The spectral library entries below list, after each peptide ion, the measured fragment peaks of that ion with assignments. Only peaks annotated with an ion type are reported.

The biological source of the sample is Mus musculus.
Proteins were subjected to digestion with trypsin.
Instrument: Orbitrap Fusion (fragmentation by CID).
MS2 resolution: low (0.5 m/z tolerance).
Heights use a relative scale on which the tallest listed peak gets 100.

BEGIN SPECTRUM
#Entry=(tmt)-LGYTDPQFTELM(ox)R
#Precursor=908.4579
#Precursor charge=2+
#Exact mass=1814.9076
> 343.4 2.2 = b1
> 535.5 2.7 = a3
> 779.5 66.8 = b5
> 780.6 3.0 = b5 isotope
> 876.6 100.0 = b6
> 877.5 1.8 = b6 isotope
> 899.8 9.4 = precursor-H2O++
> 1037.7 45.7 = y8
> 1038.7 2.8 = y8 isotope
> 1151.8 2.2 = b8
> 1473.9 2.4 = y12
END SPECTRUM
Confidence: confident, 99%

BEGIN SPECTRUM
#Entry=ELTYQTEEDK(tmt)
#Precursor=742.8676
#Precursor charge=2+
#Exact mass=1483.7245
> 225.2 2.1 = b2-H2O
> 326.2 14.7 = b3-H2O
> 344.3 8.5 = b3
> 376.4 35.5 = y1
> 479.4 3.5 = a4
> 489.4 26.4 = b4-H2O
> 491.4 39.8 = y2
> 507.3 3.8 = b4
> 602.4 3.5 = y3-H2O
> 617.3 16.7 = b5-H2O
> 620.4 56.2 = y3
> 621.3 2.2 = y3 isotope
> 622.0 12.2 = y8++
> 635.4 21.3 = b5
> 718.4 32.0 = b6-H2O
> 731.4 8.0 = y4-H2O
> 733.9 40.6 = precursor-H2O++
> 749.5 29.5 = y4
> 832.5 9.0 = y5-H2O
> 847.5 10.7 = b7-H2O
> 850.6 100.0 = y5
> 851.4 2.3 = y5 isotope
> 865.5 7.6 = b7
> 960.6 10.2 = y6-H2O
> 976.5 7.8 = b8-H2O
> 978.6 51.4 = y6
> 979.6 3.3 = y6 isotope
> 994.6 10.2 = b8
> 1109.6 13.9 = b9
> 1141.7 21.1 = y7
> 1142.7 1.9 = y7 isotope
> 1242.8 9.1 = y8
END SPECTRUM
Confidence: confident, 99%